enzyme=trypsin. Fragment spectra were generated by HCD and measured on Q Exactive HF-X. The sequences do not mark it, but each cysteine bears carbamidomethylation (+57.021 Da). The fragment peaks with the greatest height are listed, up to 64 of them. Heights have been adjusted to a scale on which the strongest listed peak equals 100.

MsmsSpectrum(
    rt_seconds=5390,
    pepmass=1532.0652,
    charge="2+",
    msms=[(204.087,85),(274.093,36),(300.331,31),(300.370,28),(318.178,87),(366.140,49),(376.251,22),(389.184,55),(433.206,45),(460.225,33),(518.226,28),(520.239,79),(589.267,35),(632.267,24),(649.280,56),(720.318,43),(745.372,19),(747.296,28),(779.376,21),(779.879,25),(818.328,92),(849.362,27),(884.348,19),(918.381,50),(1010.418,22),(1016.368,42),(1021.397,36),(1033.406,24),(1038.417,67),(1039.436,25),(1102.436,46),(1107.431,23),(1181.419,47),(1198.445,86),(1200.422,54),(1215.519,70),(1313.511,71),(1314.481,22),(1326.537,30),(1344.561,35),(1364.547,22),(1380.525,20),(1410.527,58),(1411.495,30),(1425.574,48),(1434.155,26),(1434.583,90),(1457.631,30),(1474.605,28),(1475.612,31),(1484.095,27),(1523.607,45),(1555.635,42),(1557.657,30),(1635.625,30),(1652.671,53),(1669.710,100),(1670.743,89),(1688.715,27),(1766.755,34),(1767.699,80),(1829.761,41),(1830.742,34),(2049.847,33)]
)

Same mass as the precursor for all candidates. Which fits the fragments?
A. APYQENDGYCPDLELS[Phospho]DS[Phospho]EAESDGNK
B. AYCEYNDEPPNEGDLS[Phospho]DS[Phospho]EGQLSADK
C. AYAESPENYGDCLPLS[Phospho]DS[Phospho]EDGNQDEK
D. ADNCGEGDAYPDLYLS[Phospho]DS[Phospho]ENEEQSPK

APYQENDGYCPDLELS[Phospho]DS[Phospho]EAESDGNK, listed as A.

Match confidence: 99%
Fragment ions: {"318.18": "y3", "433.21": "y4", "520.24": "y5", "649.28": "y6", "720.32": "y7", "849.36": "y8", "1016.37": "y9", "460.23": "b4", "589.27": "b5", "818.33": "b7", "1038.42": "b9", "1198.45": "b10", "1410.53": "b12", "1523.61": "b13", "1652.67": "b14", "918.38": "y9-H3PO4", "1033.41": "y10-H3PO4", "1200.42": "y11-H3PO4", "1313.51": "y12-H3PO4", "1555.64": "y14-H3PO4", "1767.70": "y16-H3PO4", "884.35": "y16-H3PO4 2+", "1021.40": "b9-NH3", "1181.42": "b10-NH3", "1635.63": "b14-NH3", "1010.42": "a9", "389.18": "int PYQ", "518.23": "int PYQE", "632.27": "int PYQEN", "747.30": "int PYQEND"}